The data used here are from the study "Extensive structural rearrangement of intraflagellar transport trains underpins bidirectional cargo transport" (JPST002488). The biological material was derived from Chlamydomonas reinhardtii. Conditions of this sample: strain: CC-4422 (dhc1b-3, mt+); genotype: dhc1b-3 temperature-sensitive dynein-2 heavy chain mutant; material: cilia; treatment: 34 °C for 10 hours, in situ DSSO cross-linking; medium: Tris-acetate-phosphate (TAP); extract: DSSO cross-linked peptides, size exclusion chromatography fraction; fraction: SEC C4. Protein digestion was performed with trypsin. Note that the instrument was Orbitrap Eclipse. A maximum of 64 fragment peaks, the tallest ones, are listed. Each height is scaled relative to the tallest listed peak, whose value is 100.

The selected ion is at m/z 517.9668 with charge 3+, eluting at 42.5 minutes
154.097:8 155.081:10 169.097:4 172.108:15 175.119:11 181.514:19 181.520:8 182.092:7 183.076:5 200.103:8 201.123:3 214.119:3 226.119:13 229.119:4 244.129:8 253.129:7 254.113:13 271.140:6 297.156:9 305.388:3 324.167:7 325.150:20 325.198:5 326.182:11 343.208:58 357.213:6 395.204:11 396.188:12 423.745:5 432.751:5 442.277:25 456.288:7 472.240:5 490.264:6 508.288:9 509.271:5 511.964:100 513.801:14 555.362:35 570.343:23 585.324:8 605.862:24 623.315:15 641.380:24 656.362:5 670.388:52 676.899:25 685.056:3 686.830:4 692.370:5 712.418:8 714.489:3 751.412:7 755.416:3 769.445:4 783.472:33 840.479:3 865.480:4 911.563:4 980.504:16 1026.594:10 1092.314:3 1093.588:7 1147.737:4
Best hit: QAAAALDKLDLVPAR [very strong]
Mass error: +0.3 ppm; Matched intensity: 85%; Bonds covered: 13 of 14; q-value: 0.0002; Protein: Flavodoxin-like domain-containing protein (CHLRE_12g531900v5, A0A2K3D4W9); Position in protein: 302-316; Neutral mass: 1550.879 Da; Residues the ladder does not order: P13-A14
Fragment matches:
- 169.10: internal PA
- 172.11: y3++
- 175.12: y1
- 182.09: b2-H2O
- 183.08: b2-NH3
- 200.10: b2
- 201.12: internal LD-CO
- 214.12: internal AAA
- 229.12: internal LD
- 244.13: internal DK
- 253.13: b3-H2O
- 254.11: b3-NH3
- 271.14: b3
- 324.17: b4-H2O
- 325.15: b4-NH3
- 325.20: y3-H2O
- 326.18: y3-NH3
- 343.21: y3
- 357.21: internal LDK
- 395.20: b5-H2O
- 396.19: b5-NH3
- 432.75: b9-H2O++
- 442.28: y4
- 456.29: y8++
- 472.24: internal DKLD
- 490.26: b10-H2O++
- 508.29: b6-H2O
- 509.27: b6-NH3
- 511.96: precursor-H2O+++
- 513.80: y9++
- 555.36: y5
- 570.34: y10++
- 605.86: y11++
- 623.32: b7-H2O
- 641.38: y12++
- 670.39: y6
- 676.90: y13++
- 712.42: y14++
- 751.41: b8-H2O
- 783.47: y7
- 865.48: b9-NH3
- 911.56: y8
- 980.50: b10-NH3
- 1026.59: y9
- 1093.59: b11-NH3